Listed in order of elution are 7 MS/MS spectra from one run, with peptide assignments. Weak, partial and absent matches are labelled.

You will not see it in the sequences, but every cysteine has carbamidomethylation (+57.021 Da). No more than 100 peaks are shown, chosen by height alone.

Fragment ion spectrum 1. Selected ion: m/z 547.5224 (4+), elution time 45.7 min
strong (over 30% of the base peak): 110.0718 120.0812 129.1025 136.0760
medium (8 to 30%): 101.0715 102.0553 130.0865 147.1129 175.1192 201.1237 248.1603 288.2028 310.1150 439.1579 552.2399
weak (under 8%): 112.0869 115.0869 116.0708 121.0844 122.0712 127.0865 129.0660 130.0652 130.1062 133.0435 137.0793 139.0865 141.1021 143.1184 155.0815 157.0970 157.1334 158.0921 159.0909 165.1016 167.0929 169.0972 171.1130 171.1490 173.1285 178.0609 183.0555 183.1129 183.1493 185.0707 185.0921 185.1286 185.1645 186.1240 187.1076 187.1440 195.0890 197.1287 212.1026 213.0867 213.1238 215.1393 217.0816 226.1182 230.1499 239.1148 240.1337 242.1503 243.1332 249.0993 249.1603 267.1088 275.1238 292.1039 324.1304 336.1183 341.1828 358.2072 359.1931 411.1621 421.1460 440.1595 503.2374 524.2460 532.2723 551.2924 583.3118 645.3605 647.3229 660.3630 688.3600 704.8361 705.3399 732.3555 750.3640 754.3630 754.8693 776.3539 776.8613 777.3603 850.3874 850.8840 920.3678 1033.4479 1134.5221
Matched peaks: 147.11 y1 +K, 248.16 y2 +T, 647.32 y10++, 704.84 y11++ +D, 754.36 y12++ +V, 310.12 b3 +N[+0.9840]GH, 439.16 b4 +E, 552.24 b5 +I, 776.35 b13++, 129.10 y1-H2O, 130.09 y1-NH3, 230.15 y2-H2O, 116.07 y2-NH3++, 358.21 y3-H2O, 359.19 y3-NH3, 292.10 b3-H2O, 421.15 b4-H2O, 503.24 b9-H2O++, 411.16 a4, 524.25 a5, 324.13 internal GHE, 101.07 imm(Q), 102.06 imm(E), 110.07 imm(H), 112.09 imm(R-NH3), 120.08 imm(F), 121.08 imm(F) isotope, 130.11 y1-H2O isotope, 440.16 b4 isotope, 705.34 y11++ isotope, 754.87 y12++ isotope, 776.86 b13++ isotope, 777.36 b13++ 2nd isotope
Leading candidate: N[+0.9840]GHEIKVDEERENFLQTK, probability 0.99

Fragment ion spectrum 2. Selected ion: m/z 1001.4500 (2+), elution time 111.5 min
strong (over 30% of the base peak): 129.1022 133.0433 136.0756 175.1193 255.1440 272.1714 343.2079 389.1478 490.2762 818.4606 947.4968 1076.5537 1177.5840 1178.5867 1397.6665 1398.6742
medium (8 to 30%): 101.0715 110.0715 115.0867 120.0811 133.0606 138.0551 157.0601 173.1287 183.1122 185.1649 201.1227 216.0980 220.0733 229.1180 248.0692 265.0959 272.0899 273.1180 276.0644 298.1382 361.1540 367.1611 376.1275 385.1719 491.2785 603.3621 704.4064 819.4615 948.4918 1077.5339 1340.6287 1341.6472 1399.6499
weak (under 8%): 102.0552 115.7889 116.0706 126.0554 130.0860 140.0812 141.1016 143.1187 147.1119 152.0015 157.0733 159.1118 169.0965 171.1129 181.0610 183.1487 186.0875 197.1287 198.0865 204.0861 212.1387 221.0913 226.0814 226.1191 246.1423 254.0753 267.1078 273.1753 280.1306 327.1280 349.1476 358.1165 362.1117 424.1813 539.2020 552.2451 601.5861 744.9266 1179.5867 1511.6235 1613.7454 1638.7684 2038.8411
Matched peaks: 175.12 y1 +R, 272.17 y2 +P, 343.21 y3 +A, 490.28 y4 +F, 603.36 y5 +I, 704.41 y6 +T, 818.46 y7 +N, 947.50 y8 +E, 1177.58 y10 +TE, 1397.67 y12 +GY, 1613.75 y14 +SQ[+0.9840], 229.12 b2 +LD, 389.15 b3 +C, 255.14 y2-NH3, 201.12 a2, 361.15 a3, 141.10 internal AP-CO, 169.10 internal AP, 198.09 internal NT-H2O, 216.10 internal NT, 220.07 internal CS-CO, 221.09 internal GY, 248.07 internal CS, 276.06 internal DC, 102.06 imm(E), 120.08 imm(F), 133.04 imm(C(cam)), 136.08 imm(Y), 273.18 y2 isotope, 491.28 y4 isotope, 819.46 y7 isotope, 948.49 y8 isotope, 1178.59 y10 isotope, 1179.59 y10 2nd isotope, 1398.67 y12 isotope
Leading candidate: LDCSQ[+0.9840]GYTEENTIFAPR, probability 0.90; else LDCSQGYTEENTIFAPR selected as M+1, probability 0.05
The 1 Da shift has two readings: isotope or deamidation.

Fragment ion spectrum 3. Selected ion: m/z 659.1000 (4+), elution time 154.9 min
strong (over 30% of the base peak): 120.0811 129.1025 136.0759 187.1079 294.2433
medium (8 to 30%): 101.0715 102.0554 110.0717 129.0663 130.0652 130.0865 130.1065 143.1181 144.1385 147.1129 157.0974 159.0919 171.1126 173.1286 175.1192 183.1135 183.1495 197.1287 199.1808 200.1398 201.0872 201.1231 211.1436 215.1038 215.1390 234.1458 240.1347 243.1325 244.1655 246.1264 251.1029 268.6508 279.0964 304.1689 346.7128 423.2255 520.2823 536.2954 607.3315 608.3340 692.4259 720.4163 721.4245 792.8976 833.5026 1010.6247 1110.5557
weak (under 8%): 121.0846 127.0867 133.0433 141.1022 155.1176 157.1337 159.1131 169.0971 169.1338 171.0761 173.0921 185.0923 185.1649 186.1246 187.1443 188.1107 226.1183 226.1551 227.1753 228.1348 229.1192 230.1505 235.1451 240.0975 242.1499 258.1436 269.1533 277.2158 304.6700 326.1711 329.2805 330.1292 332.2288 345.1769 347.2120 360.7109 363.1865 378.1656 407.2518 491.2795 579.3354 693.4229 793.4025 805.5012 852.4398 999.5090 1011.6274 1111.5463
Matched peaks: 147.11 y1 +K, 234.15 y2 +S, 363.19 y3 +E, 491.28 y4 +K, 852.44 y7 +DVF, 999.51 y8 +F, 792.90 y13++, 407.25 b3 +RIH, 536.30 b4 +E, 268.65 b4++, 607.33 b5 +A, 304.17 b5++, 720.42 b6 +I, 360.71 b6++, 833.50 b7 +I, 129.10 y1-H2O, 130.09 y1-NH3, 345.18 y3-H2O, 173.09 y3-H2O++, 127.09 b2-NH3++, 579.34 a5, 805.50 a7, 326.17 internal PID, 423.23 internal PPID, 101.07 imm(Q), 102.06 imm(E), 110.07 imm(H), 120.08 imm(F), 136.08 imm(Y), 121.08 imm(F) isotope, 130.11 y1-H2O isotope, 269.15 b4++ isotope, 304.67 b5++ isotope, 608.33 b5 isotope, 721.42 b6 isotope, 793.40 y13++ isotope
Leading candidate: RIHEAIIQSPPIDYFDVFKESK selected as M+1, probability 0.90

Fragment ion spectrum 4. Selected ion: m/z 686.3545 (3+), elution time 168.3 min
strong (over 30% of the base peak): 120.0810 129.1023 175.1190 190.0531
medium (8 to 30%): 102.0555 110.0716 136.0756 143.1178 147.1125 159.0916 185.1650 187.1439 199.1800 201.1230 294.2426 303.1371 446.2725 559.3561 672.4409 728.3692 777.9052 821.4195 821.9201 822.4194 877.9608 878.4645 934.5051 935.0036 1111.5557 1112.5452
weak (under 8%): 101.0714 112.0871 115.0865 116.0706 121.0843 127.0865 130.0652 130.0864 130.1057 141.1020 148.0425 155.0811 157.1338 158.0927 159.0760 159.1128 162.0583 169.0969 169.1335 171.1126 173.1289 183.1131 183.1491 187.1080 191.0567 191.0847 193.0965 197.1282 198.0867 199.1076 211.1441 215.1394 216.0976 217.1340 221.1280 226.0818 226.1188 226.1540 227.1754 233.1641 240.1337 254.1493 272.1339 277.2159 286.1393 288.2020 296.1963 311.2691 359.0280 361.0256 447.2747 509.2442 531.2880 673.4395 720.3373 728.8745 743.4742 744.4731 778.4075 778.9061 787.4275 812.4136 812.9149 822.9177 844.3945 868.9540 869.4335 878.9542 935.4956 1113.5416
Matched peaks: 175.12 y1 +R, 509.24 y4 +GYN, 844.39 y7 +STF, 1111.56 y10 +PGI, 728.37 y13++ +TSR, 777.91 y14++ +V, 821.42 y15++ +S, 877.96 y16++ +L, 934.51 y17++ +L, 190.05 b1 +[+42.0106]-M[+15.9949], 303.14 b2 +L, 158.09 y1-NH3, 272.13 y2-NH3, 812.41 y15-H2O++, 868.95 y16-H2O++, 162.06 a1, 127.09 internal PG-CO, 143.12 internal GI-CO, 155.08 internal PG, 159.11 internal SV-CO, 169.10 internal SV-H2O, 171.11 internal GI, 173.13 internal LS-CO, 183.11 internal LS-H2O, 187.11 internal SV, 199.18 internal LL-CO, 201.12 internal LS, 227.18 internal LL, 112.09 imm(R-NH3), 120.08 imm(F), 136.08 imm(Y), 121.08 imm(F) isotope, 191.06 b1 isotope, 728.87 y13++ isotope, 778.41 y14++ isotope, 778.91 y14++ 2nd isotope, 812.91 y15-H2O++ isotope, 821.92 y15++ isotope, 822.42 y15++ 2nd isotope, 822.92 y15++ 3rd isotope, 878.46 y16++ isotope, 935.00 y17++ isotope
Leading candidate: [+42.0106]-M[+15.9949]LLSVTSRPGISTFGYNR, probability 0.99

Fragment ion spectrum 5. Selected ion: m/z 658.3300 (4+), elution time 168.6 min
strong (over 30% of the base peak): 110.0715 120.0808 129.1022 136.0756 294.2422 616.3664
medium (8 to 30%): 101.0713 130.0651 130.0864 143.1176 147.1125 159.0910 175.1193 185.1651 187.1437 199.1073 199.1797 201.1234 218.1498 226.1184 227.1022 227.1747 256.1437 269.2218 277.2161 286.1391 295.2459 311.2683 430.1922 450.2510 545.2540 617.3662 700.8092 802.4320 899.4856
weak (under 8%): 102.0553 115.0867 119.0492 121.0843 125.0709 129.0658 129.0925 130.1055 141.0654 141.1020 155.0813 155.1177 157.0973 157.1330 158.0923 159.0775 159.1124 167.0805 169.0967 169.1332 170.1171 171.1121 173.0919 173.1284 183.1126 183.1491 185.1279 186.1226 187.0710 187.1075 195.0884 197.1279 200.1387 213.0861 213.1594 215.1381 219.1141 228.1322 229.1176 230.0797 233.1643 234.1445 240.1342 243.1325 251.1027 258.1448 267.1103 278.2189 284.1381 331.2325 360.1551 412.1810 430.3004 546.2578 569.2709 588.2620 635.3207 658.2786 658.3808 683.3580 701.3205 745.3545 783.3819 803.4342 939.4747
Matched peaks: 147.11 y1 +K, 218.15 y2 +A, 331.23 y3 +L, 430.30 y4 +V, 616.37 y6 +GE, 899.49 y8 +PW, 450.25 y8++, 430.19 b4, 129.10 y1-H2O, 130.09 y1-NH3, 200.14 y2-H2O, 201.12 y2-NH3, 412.18 b4-H2O, 700.81 b13-H2O++, 286.14 internal GEV, 569.27 internal PWGEV, 102.06 imm(E), 110.07 imm(H), 136.08 imm(Y), 159.09 imm(W), 130.11 y1-H2O isotope, 617.37 y6 isotope
Leading candidate: DDKASYVAWGHSTVVNPWGEVLAK selected as M+1, probability 0.45; else DDKASYVAWGHSTVVN[+0.9840]PWGEVLAK, probability 0.45
The 1 Da shift has two readings: isotope or deamidation.

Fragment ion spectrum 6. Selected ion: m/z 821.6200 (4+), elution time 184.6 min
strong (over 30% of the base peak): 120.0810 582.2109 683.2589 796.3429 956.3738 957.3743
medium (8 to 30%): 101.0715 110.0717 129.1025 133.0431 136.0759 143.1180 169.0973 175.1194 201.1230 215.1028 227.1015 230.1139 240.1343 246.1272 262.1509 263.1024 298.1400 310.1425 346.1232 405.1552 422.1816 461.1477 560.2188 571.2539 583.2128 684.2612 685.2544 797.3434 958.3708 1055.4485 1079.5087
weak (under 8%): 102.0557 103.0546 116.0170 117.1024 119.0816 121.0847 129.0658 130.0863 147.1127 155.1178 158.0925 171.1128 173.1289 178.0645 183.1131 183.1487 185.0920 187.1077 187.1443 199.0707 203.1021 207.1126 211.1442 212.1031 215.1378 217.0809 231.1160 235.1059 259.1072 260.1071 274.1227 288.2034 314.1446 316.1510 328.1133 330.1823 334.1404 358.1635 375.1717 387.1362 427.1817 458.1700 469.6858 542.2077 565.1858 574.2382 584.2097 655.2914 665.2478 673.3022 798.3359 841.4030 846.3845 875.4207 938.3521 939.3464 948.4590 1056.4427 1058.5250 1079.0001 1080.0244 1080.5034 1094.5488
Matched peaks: 175.12 y1 +R, 262.15 y2 +S, 422.18 y3 +C, 582.21 y4 +C, 683.26 y5 +T, 796.34 y6 +L, 956.37 y7 +C, 1055.45 y8 +V, 215.10 b2 +VD, 316.15 b3 +T, 560.22 b5 +ED, 673.30 b6 +I, 1058.53 b9 +EKK, 158.09 y1-NH3, 405.16 y3-NH3, 565.19 y4-NH3, 665.25 y5-H2O, 469.69 y7-H2O++, 298.14 b3-H2O, 427.18 b4-H2O, 542.21 b5-H2O, 655.29 b6-H2O, 875.42 b15-NH3++, 187.11 a2, 143.12 internal AV-CO, 171.11 internal AV, 187.14 internal LT-CO, 199.07 internal DT-H2O, 207.11 internal SF-CO, 215.14 internal LT, 217.08 internal DT, 227.10 internal PE, 235.11 internal SF, 246.13 internal CL-CO, 260.11 internal VC, 263.10 internal FD, 274.12 internal CL, 328.11 internal DTE-H2O, 334.14 internal FDA, 346.12 internal DTE, 358.16 internal EDI, 375.17 internal CLT, 461.15 internal DTED, 102.06 imm(E), 120.08 imm(F), 133.04 imm(C(cam)), 121.08 imm(F) isotope, 583.21 y4 isotope, 684.26 y5 isotope, 797.34 y6 isotope, 957.37 y7 isotope, 958.37 y7 2nd isotope, 1056.44 y8 isotope
Leading candidate: VDTEDIEKKPESFFTQ[+0.9840]FDAVCLTCCSR, probability 0.85; else VDTEDIEKKPESFFTQFDAVCLTCCSR selected as M+1, probability 0.10
The 1 Da shift has two readings: isotope or deamidation.

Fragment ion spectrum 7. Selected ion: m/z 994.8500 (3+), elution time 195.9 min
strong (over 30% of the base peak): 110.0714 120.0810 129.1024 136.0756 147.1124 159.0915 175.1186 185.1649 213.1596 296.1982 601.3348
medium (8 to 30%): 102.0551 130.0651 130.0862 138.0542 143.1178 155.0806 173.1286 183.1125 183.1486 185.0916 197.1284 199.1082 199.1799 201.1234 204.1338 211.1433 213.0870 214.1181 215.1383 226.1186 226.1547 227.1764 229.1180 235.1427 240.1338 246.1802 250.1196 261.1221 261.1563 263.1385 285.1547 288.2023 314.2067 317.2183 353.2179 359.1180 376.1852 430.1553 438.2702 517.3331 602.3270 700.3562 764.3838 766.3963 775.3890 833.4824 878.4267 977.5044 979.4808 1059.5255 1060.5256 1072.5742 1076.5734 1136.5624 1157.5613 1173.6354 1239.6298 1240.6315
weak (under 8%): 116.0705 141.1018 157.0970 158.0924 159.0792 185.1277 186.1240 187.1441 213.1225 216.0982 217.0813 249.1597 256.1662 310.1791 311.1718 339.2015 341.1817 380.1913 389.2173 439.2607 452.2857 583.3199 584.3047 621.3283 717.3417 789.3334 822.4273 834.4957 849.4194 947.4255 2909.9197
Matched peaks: 147.11 y1 +K, 261.16 y2 +N, 376.19 y3 +D, 601.33 y5 +PK, 764.38 y6 +Y, 878.43 y7 +N, 977.50 y8 +V, 1076.57 y9 +V, 1239.63 y10 +Y, 213.16 b2 +LV, 833.48 b8, 1173.64 b12, 129.10 y1-H2O, 130.09 y1-NH3, 583.32 y5-H2O, 584.30 y5-NH3, 1059.53 y9-NH3, 775.39 y13-NH3++, 185.16 a2, 314.21 a3, 341.18 internal PKD, 389.22 internal YPK, 102.06 imm(E), 110.07 imm(H), 136.08 imm(Y), 159.09 imm(W), 1060.53 y9-NH3 isotope, 1240.63 y10 isotope
Leading candidate: LVEGILHAPDAGWGN[+0.9840]LVYVVNYPKDNK, probability 0.70; else LVEGILHAPDAGWGNLVYVVNYPKDNK selected as M+1, probability 0.15
The 1 Da shift has two readings: isotope or deamidation.

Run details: Biological source: Homo sapiens. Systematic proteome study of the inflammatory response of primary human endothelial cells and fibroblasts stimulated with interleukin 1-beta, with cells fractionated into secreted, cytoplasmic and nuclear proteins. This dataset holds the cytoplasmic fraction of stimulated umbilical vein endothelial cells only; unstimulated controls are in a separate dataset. Experimental condition: strain: HUVEC (primary human umbilical vein endothelial cells); material: endothelial cells; treatment: interleukin 1-beta; extract: cytoplasmic fraction; method: Q Exactive, data-dependent acquisition, label-free. The peptides come from proteins digested with trypsin. Which fragmentation method? HCD.